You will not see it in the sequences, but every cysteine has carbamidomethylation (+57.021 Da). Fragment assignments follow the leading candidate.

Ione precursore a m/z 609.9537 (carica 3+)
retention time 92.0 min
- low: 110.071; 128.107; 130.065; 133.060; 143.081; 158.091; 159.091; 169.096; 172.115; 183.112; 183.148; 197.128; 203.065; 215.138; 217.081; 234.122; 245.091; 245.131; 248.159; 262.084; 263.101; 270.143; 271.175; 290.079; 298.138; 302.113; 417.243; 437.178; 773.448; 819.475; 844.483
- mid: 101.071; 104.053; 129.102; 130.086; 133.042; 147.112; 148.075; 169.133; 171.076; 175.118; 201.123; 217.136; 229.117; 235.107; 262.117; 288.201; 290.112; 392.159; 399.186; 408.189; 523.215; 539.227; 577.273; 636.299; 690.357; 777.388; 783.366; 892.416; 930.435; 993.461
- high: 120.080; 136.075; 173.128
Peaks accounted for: y1 (175.118), y2 (288.201), y3 (417.243), y4 (577.273), y5 (690.357), y6 (777.388), y7 (892.416), y8 (993.461), b2 (201.123), y1-NH3 (158.091), y2-NH3 (271.175), b2-H2O (183.112), b3-H2O (270.143), a2 (173.128), M immonium (104.053), C(cam) immonium (133.042)
Possible sequences:
1) TVSDITSMTDSLCELR - 99%
Modified residues: only the fixed ones
Elemental formula: C73H126N20O30S2
Precursor mass error: +0.1 ppm
Matched intensity: 37%
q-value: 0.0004

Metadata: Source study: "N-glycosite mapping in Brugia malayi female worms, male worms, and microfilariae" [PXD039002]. Source organism: Brugia malayi. The proteins were cleaved with trypsin. Precursors were fragmented using HCD; instrument: Q Exactive.